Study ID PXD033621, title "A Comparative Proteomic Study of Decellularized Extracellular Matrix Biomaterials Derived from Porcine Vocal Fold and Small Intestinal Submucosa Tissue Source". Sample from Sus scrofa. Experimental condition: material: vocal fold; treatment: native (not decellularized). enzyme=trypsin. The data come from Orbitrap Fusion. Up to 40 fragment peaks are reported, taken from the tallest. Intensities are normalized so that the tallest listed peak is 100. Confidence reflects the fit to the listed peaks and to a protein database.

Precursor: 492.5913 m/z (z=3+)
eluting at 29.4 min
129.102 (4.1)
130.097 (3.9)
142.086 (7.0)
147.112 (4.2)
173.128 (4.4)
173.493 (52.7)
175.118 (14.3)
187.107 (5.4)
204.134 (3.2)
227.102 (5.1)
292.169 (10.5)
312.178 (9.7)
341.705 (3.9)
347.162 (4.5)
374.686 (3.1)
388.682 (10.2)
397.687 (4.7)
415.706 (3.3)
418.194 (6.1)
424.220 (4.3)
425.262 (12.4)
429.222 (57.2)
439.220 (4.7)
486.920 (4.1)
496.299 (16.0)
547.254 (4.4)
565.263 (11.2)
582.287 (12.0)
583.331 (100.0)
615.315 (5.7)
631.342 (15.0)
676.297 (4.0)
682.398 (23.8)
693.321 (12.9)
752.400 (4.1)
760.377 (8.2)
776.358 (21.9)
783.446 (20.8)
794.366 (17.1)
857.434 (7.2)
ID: K(+58.01)GSSFQTVSALHR (0.75)
Peak identities: 583.331 is y5, 682.398 is y6, 776.358 is b7-18, 783.446 is y7, 794.366 is b7, 496.299 is y4, 175.118 is y1, 693.321 is b6, 425.262 is y3, 565.263 is b5, 292.169 is y5(2+), 388.682 is b7-18(2+), 312.178 is y2, 418.194 is b4, 187.107 is internal VS, 227.102 is b2-17, 397.687 is b7(2+), 347.162 is b6(2+), 547.254 is b5-18, 486.920 is precursor-17(3+), 676.297 is b6-17, 341.705 is y6(2+)